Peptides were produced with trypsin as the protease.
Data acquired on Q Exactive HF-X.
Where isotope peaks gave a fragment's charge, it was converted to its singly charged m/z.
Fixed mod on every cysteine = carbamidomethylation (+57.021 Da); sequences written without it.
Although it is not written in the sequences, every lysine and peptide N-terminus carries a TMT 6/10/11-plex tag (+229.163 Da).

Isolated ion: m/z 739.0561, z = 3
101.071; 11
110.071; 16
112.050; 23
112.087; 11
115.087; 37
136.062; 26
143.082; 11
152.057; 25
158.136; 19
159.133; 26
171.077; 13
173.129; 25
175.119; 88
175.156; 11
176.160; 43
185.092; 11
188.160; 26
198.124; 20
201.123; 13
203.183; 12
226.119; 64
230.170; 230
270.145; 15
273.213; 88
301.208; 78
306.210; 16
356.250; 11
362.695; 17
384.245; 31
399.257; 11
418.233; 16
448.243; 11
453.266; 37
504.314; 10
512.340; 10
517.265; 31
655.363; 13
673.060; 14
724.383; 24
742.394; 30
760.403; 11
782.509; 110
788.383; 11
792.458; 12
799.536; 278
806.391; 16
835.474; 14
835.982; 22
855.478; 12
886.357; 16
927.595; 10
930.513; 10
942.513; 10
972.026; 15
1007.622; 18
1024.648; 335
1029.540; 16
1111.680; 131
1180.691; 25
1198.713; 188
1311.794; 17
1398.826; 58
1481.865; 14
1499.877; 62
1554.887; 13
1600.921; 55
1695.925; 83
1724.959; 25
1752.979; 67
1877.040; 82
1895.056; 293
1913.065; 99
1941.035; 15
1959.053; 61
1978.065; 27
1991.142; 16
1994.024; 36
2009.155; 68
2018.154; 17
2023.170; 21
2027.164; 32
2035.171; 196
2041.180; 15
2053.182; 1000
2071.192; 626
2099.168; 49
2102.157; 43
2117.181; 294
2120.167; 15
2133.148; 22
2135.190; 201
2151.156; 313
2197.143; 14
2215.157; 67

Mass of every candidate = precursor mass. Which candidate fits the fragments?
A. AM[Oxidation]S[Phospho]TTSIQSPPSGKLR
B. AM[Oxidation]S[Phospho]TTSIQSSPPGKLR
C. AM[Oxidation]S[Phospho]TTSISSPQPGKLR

Best fit: C
The number of matched b and y ions is 8 for A, 9 for B and 12 for C.

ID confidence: 90%
Competing matches: AM[Oxidation]ST[Phospho]TSISSPQPGKLR 5%
Assignments (best match): 101.071 [imm(Q)]; 112.087 [imm(R-NH3)]; 175.119 [y_1]; 230.170 [cleaved tag]; 273.213 [a_1]; 301.208 [b_1]; 384.245 [b_2-CH4SO]; 448.243 [b_2]; 504.314 [y_7-NH3++]; 512.340 [internal PGK]; 517.265 [b_3-H3PO4]; 782.509 [y_5-NH3]; 792.458 [y_13-NH3++]; 799.536 [y_5]; 806.391 [b_6-H3PO4]; 835.474 [y_14-H3PO4++]; 835.982 [y_14-H3PO4++ isotope]; 886.357 [b_6-H2O]; 927.595 [y_6]; 1007.622 [y_7-NH3]; 1024.648 [y_7]; 1111.680 [y_8]; 1180.691 [y_9-H2O]; 1198.713 [y_9]; 1311.794 [y_10]; 1398.826 [y_11]; 1481.865 [y_12-H2O]; 1499.877 [y_12]; 1600.921 [y_13]; 2215.157 [precursor]